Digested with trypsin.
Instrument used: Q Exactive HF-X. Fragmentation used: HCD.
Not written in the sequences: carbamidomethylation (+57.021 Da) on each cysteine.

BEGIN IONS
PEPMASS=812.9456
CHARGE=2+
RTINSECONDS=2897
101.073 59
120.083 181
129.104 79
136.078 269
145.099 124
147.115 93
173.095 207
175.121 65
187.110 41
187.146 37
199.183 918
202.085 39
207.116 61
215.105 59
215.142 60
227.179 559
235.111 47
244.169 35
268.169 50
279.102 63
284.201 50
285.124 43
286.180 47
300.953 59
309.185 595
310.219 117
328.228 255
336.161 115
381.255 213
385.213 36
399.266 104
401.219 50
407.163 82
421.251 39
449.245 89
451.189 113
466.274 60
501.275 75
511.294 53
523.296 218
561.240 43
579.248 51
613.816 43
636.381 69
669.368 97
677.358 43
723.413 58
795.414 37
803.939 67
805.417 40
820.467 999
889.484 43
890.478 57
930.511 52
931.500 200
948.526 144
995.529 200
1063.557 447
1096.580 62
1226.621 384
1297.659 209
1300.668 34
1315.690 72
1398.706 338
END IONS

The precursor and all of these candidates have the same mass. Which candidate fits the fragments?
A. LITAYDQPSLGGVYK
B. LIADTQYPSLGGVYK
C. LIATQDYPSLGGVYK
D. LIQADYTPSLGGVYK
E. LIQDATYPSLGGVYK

Final answer: A, LITAYDQPSLGGVYK.

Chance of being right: 99%
Explained peaks: Q immonium = 101.073, y1-H2O = 129.104, Y immonium = 136.078, internal TA-CO = 145.099, y1 = 147.115, internal TA = 173.095, internal IT-CO = 187.146, a2 = 199.183, internal AY-CO = 207.116, internal IT = 215.142, b2 = 227.179, internal AY = 235.111, internal ITA-H2O = 268.169, internal YD = 279.102, internal ITA = 286.180, b3-H2O = 310.219, b3 = 328.228, internal TAY = 336.161, b4-H2O = 381.255, b4 = 399.266, internal YDQ = 407.163, y4-NH3 = 449.245, internal TAYD = 451.189, y4 = 466.274, internal PSLGGV = 511.294, y5 = 523.296, y11++ = 613.816, y6 = 636.381, b6 = 677.358, y7 = 723.413, parent-H2O++ = 803.939, b7 = 805.417, y8 = 820.467, y9-H2O = 930.511, y9-NH3 = 931.500, y9 = 948.526, y10 = 1063.557, y11 = 1226.621, y12 = 1297.659, y13 = 1398.706